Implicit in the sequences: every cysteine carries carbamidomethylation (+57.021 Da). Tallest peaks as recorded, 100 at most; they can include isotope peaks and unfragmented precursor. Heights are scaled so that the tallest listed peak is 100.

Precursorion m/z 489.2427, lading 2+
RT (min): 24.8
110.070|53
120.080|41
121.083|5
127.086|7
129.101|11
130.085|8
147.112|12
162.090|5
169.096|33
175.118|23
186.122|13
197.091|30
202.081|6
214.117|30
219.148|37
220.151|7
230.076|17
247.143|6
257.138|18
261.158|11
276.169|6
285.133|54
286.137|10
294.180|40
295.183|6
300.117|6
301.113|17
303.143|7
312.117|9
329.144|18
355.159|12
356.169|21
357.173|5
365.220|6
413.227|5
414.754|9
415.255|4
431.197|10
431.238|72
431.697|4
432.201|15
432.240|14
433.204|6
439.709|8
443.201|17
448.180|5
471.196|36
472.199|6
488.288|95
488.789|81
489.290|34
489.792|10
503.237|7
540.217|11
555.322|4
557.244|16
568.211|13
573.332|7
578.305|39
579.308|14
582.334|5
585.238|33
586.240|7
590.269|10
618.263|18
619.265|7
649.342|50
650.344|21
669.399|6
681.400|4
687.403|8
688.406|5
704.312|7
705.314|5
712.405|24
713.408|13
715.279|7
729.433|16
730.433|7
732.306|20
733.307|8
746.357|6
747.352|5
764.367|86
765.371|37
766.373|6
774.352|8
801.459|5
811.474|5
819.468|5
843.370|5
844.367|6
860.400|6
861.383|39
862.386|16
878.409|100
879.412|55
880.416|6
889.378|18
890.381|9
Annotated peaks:
110.07: imm H
120.08: imm F
121.08: imm F isotope
129.10: y1-H2O
130.09: y1-NH3
147.11: y1
186.12: a2
197.09: b2-NH3
202.08: int. ND-CO
214.12: b2
230.08: int. ND
257.14: int. FH-CO
276.17: y2-H2O
285.13: int. FH
286.14: int. FH isotope
294.18: y2
295.18: y2 isotope
301.11: int. NDA
312.12: b3-NH3
329.14: b3
356.17: int. AFH
357.17: int. AFH isotope
413.23: y3-H2O
431.20: y7-NH3 2+
431.24: y3
431.70: y7-NH3 2+ isotope
432.20: int. FHF
432.24: y3 isotope
433.20: int. FHF isotope
439.71: y7 2+
448.18: int. NDAF
471.20: int. DAFH
472.20: int. DAFH isotope
503.24: int. AFHF
578.31: y4
579.31: y4 isotope
649.34: y5
650.34: y5 isotope
746.36: y6-H2O
764.37: y6
765.37: y6 isotope
766.37: y6 2nd isotope
860.40: y7-H2O
861.38: y7-NH3
862.39: y7-NH3 isotope
878.41: y7
879.41: y7 isotope
880.42: y7 2nd isotope
Candidates, best first:
- VNDAFHFK, 99%
Molecular formula: C46H64N12O12 | Theoretical neutral mass: 976.4767 Da | Cleavages seen: 7 of 7 | Protein match: OsmC family protein (Fjoh_1495, A5FJU7) | Residues: 8-15 | Taxon: Flavobacterium johnsoniae

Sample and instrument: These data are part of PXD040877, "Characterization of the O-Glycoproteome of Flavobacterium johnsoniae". Source organism: Flavobacterium johnsoniae UW101. Sample conditions: strain: UW101; material: soluble fraction; extract: SDS-PAGE gel bands, trypsin digest. Protease used: trypsin. What were the spectra measured on? Orbitrap Fusion Lumos.